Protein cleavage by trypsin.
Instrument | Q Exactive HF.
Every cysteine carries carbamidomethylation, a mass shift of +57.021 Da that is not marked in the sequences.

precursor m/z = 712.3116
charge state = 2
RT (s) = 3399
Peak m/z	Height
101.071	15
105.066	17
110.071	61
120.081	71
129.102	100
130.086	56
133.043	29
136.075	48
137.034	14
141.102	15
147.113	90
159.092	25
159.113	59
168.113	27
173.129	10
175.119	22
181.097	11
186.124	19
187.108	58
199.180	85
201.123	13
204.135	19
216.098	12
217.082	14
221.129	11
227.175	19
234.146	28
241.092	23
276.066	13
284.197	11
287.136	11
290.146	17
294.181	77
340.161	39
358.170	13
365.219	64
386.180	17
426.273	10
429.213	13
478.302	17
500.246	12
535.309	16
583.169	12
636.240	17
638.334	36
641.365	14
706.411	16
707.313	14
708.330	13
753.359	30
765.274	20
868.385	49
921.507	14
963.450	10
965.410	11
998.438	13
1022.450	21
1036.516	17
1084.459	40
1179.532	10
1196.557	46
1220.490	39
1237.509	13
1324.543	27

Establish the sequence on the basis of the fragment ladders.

A neutral mass of 1422.609 Da follows from the precursor at m/z 712.3116 with charge 2+.

Reading from the C-terminal end, the y series starts at water plus a proton (19.018):
y1 147.113: +128.095 = K
y2 294.181: +147.068 = F
y3 365.219: +71.038 = A
y4 478.302: +113.083 = L/I
y5 638.334: +160.032 = C(+57.02)
y6 753.359: +115.025 = D
y7 868.385: +115.026 = D
y9 1084.459: +216.074 = a gap that may be D + T, or E + S (this step gives no order)
y10 1237.509: +153.050 = H(+15.99)
y11 1324.543: +87.034 = S
MH+ minus the last y ion: 99.07 = V

b series, read from the N-terminus, starting from a proton (1.007):
b2 187.108: +186.101 = a gap that may be S + V (this step gives no order)
b3 340.161: +153.053 = H(+15.99)

So far the sequence reads VSH[Oxidation]<gap 216.074>DDCLAFK, with masses in place of the unread parts. L is written for L/I.

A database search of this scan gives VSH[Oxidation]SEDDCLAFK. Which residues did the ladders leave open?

216.074 = SE (calculated 216.075)
Its calculated mass is 1422.609 Da, and the precursor gives 1422.609.

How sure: probable, 90%
Fragment assignments: 147.113 is y(1); 294.181 is y(2); 365.219 is y(3); 478.302 is y(4); 638.334 is y(5); 753.359 is y(6); 868.385 is y(7); 1084.459 is y(9); 1237.509 is y(10); 1324.543 is y(11); 187.108 is b(2); 340.161 is b(3); 129.102 is y(1)-H2O; 130.086 is y(1)-NH3; 1220.490 is y(10)-NH3; 159.113 is a(2); 217.082 is internal-SE; 241.092 is internal-SH[Oxidation]; 276.066 is internal-DC; 110.071 is immonium H; 120.081 is immonium F; 133.043 is immonium C(cam)